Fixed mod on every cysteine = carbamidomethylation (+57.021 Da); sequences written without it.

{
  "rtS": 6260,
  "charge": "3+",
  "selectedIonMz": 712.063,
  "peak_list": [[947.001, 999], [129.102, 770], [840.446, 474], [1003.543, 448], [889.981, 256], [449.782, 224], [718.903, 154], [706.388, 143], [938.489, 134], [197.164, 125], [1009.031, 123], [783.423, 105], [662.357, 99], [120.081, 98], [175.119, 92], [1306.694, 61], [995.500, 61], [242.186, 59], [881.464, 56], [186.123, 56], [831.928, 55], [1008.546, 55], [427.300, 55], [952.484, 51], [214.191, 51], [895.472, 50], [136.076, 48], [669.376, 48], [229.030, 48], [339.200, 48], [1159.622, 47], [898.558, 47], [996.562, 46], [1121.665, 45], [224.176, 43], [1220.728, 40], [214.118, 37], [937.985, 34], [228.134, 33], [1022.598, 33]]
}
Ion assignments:
120.081 → imm F
136.076 → imm Y
175.119 → y1
186.123 → internal-NV-CO
214.118 → internal-NV
214.191 → a2
224.176 → b2-H2O
228.134 → internal-IN
242.186 → b2
339.200 → b3-NH3
449.782 → y7^2+
662.357 → y10^2+
669.376 → y5-NH3
706.388 → p-NH3^3+
718.903 → y11^2+
783.423 → y12^2+
831.928 → y13-NH3^2+
840.446 → y13^2+
881.464 → y14-NH3^2+
889.981 → y14^2+
898.558 → y7
938.489 → y15-NH3^2+
947.001 → y15^2+
996.562 → y8-NH3
1003.543 → y16^2+
1159.622 → y9-NH3
1306.694 → y10-NH3
Leading candidate: KINVNEIFYDLVRQINR
ID confidence: 0.99
Formula: C96H156N28O27 | Calculated mass: 2133.1695 Da | Share of listed intensity explained: 73% | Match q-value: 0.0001 | Measured neutral mass: 2133.167 Da

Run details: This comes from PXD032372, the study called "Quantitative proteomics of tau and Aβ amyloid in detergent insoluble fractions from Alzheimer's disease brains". Sample: Homo sapiens. Conditions of this sample: material: frontal cortex; clinical group: Alzheimer's disease. The digesting enzyme was Lys-N. Spectra from Orbitrap Eclipse, fragmentation method HCD.